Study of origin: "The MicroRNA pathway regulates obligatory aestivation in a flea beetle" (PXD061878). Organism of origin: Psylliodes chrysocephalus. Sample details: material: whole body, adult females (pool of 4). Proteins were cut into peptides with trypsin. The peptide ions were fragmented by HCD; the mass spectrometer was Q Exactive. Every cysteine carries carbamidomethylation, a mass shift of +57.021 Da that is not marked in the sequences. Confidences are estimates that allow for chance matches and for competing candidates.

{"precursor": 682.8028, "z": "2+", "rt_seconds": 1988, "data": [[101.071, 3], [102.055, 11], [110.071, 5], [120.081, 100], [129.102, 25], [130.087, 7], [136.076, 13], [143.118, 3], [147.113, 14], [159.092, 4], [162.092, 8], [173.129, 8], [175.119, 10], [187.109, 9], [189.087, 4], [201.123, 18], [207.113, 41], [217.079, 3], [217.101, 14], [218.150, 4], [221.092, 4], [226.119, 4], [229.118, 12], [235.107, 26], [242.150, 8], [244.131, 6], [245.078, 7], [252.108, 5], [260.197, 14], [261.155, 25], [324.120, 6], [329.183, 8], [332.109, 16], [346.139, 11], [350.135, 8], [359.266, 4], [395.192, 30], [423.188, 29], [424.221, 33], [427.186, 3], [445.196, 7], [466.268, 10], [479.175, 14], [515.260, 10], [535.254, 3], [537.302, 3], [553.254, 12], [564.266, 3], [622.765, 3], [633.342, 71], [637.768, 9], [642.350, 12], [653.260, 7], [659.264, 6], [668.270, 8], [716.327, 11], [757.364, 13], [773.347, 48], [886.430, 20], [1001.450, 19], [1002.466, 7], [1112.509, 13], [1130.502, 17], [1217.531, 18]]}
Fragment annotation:
147.113 → y(1) +K
261.155 → y(2) +N
424.221 → y(3) +Y
553.254 → y(4) +E
716.327 → y(5) +Y
773.347 → y(6) +G
886.430 → y(7) +L
1001.450 → y(8) +D
1130.502 → y(9) +E
1217.531 → y(10) +S
235.107 → b(2) +FS
479.175 → b(4) +ED
129.102 → y(1)-H2O
130.087 → y(1)-NH3
244.131 → y(2)-NH3
535.254 → y(4)-H2O
217.101 → b(2)-H2O
346.139 → b(3)-H2O
207.113 → a(2)
201.123 → internal DL-CO
221.092 → internal GY
229.118 → internal DL
245.078 → internal ED
332.109 → internal SED
350.135 → internal GYE
102.055 → immonium E
120.081 → immonium F
136.076 → immonium Y
Sequences that fit:
1) FSEDLGYEYNK: 0.99
Bonds covered: 10 of 10
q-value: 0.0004
From protein: Uncharacterized protein (PSYICH_LOCUS4182, A0A9P0CP72)
Species: Psylliodes chrysocephalus
Observed mass: 1363.591 Da
Order not shown by the fragments: none